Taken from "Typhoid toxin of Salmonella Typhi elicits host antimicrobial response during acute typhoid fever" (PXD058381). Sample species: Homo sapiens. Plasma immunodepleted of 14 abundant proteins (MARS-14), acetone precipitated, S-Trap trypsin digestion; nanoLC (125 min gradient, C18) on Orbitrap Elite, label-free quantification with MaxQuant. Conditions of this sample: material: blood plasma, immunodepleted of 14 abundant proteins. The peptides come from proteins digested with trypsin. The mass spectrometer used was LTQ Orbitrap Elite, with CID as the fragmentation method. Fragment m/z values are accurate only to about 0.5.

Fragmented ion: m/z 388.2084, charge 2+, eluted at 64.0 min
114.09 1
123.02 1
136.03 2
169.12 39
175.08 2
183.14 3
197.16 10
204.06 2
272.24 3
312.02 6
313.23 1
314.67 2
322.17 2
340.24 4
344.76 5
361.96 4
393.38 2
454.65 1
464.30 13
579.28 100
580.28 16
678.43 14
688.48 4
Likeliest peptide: PVDAAFR
Chance of being right: 99%
Chemical formula: C35H54N10O10
Theoretical neutral mass: 774.4024 Da
Matched intensity: 83%
Bond coverage: 6 of 6
Protein: Hemopexin (HPX, P02790)
Protein positions: 96-102
Protein's organism: Homo sapiens
Precursor neutral mass: 774.402 Da
Order taken from the database: none
Peaks accounted for:
y5	579.28
a2	169.12
y5 isotope	580.28
y6	678.43
y4	464.30
b2	197.16
y3	393.38
y2	322.17
y1	175.08